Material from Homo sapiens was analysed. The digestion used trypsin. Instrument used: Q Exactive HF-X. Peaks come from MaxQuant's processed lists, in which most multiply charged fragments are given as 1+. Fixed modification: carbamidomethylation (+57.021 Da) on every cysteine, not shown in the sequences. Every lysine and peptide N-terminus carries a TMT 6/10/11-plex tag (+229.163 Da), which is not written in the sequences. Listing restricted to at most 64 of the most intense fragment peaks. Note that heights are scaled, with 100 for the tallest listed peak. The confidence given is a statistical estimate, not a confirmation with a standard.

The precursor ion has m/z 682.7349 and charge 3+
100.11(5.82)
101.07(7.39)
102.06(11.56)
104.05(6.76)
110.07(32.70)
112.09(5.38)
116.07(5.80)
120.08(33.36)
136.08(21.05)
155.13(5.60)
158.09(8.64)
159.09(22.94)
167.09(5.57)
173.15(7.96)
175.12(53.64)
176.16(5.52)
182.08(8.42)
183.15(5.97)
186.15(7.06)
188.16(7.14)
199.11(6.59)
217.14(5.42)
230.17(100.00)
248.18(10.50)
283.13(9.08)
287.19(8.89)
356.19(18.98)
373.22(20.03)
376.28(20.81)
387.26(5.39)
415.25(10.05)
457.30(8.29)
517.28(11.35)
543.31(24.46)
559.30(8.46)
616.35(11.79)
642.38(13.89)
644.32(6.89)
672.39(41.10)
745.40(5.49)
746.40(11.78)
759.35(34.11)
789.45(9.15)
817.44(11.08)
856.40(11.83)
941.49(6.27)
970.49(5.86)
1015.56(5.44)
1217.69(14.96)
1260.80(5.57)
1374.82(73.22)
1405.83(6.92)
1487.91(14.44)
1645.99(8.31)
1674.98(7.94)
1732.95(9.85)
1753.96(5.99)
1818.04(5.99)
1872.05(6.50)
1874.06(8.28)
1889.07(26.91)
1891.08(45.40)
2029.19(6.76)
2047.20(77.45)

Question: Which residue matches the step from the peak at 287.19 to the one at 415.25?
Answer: The step is 128.06; glutamine (Q) has residue mass 128.06 and matches it.

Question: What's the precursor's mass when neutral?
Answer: 2045.183 Da, found by subtracting 1.00728 from the m/z and multiplying the difference by 3.

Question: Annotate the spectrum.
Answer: 175.12 is y1 | 373.22 is y3 | 559.30 is y4 | 672.39 is y5 | 287.19 is b1 | 415.25 is b2 | 543.31 is b3 | 642.38 is b4 | 789.45 is b5 | 1374.82 is b8 | 1487.91 is b9 | 158.09 is y1-NH3 | 356.19 is y3-NH3 | 387.26 is a2 | 101.07 is Imm-Q | 112.09 is Imm-R-NH3 | 120.08 is Imm-F | 159.09 is Imm-W | 230.17 is intact tag

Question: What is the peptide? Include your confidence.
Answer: {"GQQVFLKDIWPTR": "99%"}

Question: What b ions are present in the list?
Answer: b1, b2, b3, b4, b5, b8 and b9.

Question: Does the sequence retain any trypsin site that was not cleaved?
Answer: The peptide has 1, after K7.